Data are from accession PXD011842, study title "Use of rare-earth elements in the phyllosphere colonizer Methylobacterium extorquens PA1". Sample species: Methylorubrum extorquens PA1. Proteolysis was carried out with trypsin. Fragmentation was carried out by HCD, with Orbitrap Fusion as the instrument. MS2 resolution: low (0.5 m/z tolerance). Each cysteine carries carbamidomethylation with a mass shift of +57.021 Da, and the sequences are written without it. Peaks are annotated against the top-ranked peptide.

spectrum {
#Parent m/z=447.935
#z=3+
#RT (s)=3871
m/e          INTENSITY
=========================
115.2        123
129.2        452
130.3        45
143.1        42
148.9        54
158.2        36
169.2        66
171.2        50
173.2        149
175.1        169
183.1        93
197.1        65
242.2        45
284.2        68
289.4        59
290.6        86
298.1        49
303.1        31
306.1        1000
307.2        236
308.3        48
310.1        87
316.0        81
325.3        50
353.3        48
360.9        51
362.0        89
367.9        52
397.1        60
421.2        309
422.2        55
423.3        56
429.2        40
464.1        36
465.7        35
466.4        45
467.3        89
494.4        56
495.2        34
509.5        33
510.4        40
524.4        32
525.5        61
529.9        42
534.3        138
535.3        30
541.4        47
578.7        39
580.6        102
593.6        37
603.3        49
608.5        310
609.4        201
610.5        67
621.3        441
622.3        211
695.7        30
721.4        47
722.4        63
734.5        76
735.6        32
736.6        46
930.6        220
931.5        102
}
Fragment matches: {"y1 +R": 175.1, "y2 +M": 306.1, "y3 +D": 421.2, "y4 +L": 534.3, "y5 +S": 621.3, "y6 +L": 734.5, "y6^2+": 367.9, "y8 +PV": 930.6, "y8^2+": 465.7, "y9^2+ +K": 529.9, "b2 +LG": 171.2, "b3 +L": 284.2, "b5 +KP": 509.5, "b6 +V": 608.5, "y5-H2O": 603.3, "a2": 143.1, "y3 iso1": 422.2, "y4 iso1": 535.3, "y5 iso1": 622.3, "y6 iso1": 735.6, "y8 iso1": 931.5}
Call: LGLKPVLSLDMR
Match confidence: 99%
PTMs: none | Elemental formula: C60H108N16O16S | Calculated monoisotopic mass: 1340.7850 Da | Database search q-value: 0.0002 | Measured neutral mass: 1340.783 Da | Residues the ladder does not order: L1-G2